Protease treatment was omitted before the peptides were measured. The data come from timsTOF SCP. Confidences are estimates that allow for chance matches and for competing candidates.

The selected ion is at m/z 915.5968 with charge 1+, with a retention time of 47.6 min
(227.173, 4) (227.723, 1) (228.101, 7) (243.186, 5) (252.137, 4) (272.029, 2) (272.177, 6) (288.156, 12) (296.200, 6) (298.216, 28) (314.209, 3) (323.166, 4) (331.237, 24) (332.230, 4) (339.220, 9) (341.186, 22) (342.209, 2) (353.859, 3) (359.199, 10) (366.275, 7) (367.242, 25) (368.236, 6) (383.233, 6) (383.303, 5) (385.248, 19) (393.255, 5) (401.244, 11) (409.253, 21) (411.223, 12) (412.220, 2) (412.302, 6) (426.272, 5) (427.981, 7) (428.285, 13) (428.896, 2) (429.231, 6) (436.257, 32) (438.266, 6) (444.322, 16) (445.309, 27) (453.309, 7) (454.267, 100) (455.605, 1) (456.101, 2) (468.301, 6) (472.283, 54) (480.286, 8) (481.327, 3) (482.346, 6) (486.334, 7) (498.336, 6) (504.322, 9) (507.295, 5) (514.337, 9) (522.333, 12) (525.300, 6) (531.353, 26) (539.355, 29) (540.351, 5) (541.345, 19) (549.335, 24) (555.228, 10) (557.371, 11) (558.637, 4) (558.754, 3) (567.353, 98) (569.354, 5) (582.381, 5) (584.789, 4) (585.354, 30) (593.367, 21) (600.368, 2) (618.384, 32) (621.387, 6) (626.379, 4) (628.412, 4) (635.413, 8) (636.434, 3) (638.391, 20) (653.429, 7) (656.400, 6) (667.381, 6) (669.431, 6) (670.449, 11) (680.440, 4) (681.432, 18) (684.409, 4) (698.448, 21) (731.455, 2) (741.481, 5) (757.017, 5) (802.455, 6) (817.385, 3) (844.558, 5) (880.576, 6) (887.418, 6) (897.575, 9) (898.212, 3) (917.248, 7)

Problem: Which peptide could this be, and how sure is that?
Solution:
1) ALLSSILAK: almost certain

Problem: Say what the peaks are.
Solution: internal LL = 227.173, internal LSS = 288.156, internal LLS-18 = 296.200, b3 = 298.216, internal LLS = 314.209, y3 = 331.237, b4-18 = 367.242, b4 = 385.248, internal LLSS = 401.244, y4 = 444.322, b5-18 = 454.267, b5 = 472.283, y5-17 = 514.337, y5 = 531.353, a6 = 557.371, b6-18 = 567.353, b6 = 585.354, y6-18 = 600.368, y6 = 618.384, a7 = 670.449, b7-18 = 680.440, b7 = 698.448, y8 = 844.558, precursor-18 = 897.575

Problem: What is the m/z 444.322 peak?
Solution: At m/z 444.322 the ion is y4, which denotes the last 4 residues (ILAK), charge 1+.

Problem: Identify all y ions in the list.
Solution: y3, y4, y5, y6 and y8.

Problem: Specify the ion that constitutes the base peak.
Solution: m/z 454.267: b5-18, the first 5 residues (ALLSS), charge 1+ after loss of water.

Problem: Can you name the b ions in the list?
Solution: b3, b4, b5, b6 and b7.